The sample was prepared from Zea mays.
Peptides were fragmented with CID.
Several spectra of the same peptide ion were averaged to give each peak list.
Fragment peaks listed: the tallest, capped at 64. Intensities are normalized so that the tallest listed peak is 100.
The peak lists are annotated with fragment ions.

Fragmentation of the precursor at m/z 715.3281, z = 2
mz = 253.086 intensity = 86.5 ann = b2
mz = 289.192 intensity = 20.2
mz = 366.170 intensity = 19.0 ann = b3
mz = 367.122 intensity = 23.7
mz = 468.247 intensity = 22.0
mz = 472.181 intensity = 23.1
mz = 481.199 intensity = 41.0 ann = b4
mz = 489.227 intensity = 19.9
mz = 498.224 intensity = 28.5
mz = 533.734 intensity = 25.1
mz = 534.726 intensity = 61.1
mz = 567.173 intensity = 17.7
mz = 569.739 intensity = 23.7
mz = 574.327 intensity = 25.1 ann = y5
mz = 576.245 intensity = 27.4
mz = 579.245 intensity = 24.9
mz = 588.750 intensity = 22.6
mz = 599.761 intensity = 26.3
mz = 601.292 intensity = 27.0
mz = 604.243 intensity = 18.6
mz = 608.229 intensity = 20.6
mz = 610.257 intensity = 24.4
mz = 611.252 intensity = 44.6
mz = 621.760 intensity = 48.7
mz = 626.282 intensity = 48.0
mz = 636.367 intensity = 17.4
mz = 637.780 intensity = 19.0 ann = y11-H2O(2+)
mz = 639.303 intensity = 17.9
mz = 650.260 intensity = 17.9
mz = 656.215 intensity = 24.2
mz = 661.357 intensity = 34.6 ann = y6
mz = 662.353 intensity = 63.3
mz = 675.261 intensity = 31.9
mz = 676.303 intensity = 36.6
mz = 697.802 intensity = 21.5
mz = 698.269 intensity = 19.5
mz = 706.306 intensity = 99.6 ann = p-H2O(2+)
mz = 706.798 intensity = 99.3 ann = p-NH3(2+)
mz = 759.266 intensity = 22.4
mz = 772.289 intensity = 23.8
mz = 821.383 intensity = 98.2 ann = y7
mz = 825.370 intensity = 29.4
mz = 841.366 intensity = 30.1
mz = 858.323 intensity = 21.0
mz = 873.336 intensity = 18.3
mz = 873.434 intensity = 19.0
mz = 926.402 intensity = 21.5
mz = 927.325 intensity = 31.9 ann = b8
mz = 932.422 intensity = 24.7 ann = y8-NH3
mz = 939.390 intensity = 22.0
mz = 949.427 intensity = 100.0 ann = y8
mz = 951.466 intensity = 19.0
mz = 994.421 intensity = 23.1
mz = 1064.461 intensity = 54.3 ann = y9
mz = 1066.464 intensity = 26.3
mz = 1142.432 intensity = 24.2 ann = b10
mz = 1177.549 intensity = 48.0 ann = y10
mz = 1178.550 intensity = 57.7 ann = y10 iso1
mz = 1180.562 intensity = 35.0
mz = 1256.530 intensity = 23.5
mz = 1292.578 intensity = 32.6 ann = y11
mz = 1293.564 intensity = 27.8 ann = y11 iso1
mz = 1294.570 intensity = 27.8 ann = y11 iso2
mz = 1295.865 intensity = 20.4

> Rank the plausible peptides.
1) HDIDQC[Carbamidomethyl]SASQLR 99%